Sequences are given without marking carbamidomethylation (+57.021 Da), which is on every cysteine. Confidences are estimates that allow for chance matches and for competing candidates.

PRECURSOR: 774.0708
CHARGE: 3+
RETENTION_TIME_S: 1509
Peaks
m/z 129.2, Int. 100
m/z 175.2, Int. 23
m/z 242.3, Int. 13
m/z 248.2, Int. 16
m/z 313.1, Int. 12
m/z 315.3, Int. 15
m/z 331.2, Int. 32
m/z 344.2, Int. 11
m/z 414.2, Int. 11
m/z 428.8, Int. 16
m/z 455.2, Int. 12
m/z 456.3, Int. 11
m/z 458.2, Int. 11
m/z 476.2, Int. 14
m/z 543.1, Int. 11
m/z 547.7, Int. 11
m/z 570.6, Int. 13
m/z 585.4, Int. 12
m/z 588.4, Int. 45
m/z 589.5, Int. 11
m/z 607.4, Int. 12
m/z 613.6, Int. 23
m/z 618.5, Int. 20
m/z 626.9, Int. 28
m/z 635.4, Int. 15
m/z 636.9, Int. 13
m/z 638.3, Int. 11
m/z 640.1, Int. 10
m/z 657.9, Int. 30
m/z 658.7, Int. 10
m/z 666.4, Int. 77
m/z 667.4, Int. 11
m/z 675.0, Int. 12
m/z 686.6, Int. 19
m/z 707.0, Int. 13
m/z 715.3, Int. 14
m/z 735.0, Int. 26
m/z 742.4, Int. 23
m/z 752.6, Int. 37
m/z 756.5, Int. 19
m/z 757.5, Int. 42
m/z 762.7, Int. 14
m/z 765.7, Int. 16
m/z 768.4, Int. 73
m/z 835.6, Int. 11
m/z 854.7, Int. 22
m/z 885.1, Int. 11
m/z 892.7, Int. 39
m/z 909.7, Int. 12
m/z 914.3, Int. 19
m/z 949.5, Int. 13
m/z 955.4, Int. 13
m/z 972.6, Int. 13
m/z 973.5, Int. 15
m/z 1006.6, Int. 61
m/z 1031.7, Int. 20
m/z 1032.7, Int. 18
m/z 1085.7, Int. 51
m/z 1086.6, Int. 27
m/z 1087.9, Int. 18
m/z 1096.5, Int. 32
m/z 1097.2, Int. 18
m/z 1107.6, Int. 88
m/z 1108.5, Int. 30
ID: KLQNEETELKTGGGTVTSAQTK
Estimated probability: 99%
Competing matches: none close
Elemental formula: C96H166N28O38
Calculated monoisotopic mass: 2319.1918 Da
Precursor mass error: -0.5 ppm
Intensity explained: 50%
Protein: RNA polymerase sigma factor RpoD (rpoD, A0A2N9AYB8)
Neutral mass: 2319.191 Da
Stretches of unproven order: Q3-E5, T7-E8, T15-V16, T17-Q20, T21-K22
Ion assignments:
| m/z | ion |
|---|---|
| 129.2 | y1-18 |
| 1107.6 | y12 |
| 768.4 | prec-18^3+ |
| 1006.6 | y11 |
| 1085.7 | b9 |
| 892.7 | y9 |
| 1096.5 | y21^2+ |
| 657.9 | b11^2+ |
| 1108.5 | y12 M+1 |
| 1086.6 | b9 M+1 |
| 742.4 | b6 |
| 854.7 | y17^2+ |
| 618.5 | y13^2+ or y6-17 |
| 686.6 | b12^2+ |
| 248.2 | y2 |
| 635.4 | y6 |
| 715.3 | b13^2+ |
| 242.3 | b2 |
| 972.6 | b8 |
| 955.4 | b8-17 |
| 949.5 | y10 |
| 675.0 | y14^2+ |
| 835.6 | y8 |
| 885.1 | b17-18^2+ |
| 458.2 | b12^3+ |

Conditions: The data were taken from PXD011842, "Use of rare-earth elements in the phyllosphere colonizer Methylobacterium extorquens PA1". organism=Methylorubrum extorquens PA1. Sample conditions: strain: PA1; material: bacterial cells. The peptides result from digestion with trypsin. Tandem mass spectra were obtained on Orbitrap Fusion by means of HCD fragmentation. Fragment m/z values are accurate only to about 0.5.